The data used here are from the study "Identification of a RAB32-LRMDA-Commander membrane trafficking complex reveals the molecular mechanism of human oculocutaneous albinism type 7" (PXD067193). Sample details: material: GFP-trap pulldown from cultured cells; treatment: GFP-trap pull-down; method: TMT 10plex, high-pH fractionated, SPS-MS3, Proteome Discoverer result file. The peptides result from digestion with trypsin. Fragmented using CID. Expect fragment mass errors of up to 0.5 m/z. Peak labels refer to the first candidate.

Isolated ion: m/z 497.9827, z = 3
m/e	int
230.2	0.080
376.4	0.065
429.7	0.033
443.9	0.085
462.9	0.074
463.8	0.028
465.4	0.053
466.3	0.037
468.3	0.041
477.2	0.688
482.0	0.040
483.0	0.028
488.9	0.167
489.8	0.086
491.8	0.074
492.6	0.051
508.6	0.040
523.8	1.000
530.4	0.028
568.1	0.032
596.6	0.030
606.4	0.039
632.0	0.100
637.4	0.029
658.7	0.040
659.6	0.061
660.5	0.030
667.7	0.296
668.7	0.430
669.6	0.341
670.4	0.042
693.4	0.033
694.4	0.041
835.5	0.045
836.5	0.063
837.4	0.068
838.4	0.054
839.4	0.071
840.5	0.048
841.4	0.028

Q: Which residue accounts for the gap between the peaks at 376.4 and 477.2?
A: Delta = 100.8; match: threonine (T) (residue mass 101.0).

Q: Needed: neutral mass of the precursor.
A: Take the m/z, subtract 1.00728, multiply what remains by 3, and you get 1490.926 Da.

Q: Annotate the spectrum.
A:
y1+: 376.4
b4++: 443.9
y2+: 477.2
y6++: 596.6
y3+: 606.4

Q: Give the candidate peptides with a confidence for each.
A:
- (tmt)-AK(tmt)VEETK(tmt) (confident, 98%)

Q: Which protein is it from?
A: E3 ubiquitin-protein ligase BRE1B (RNF40, O75150), residues 639 to 645.

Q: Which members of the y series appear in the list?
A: y1, y2, y3 and y6.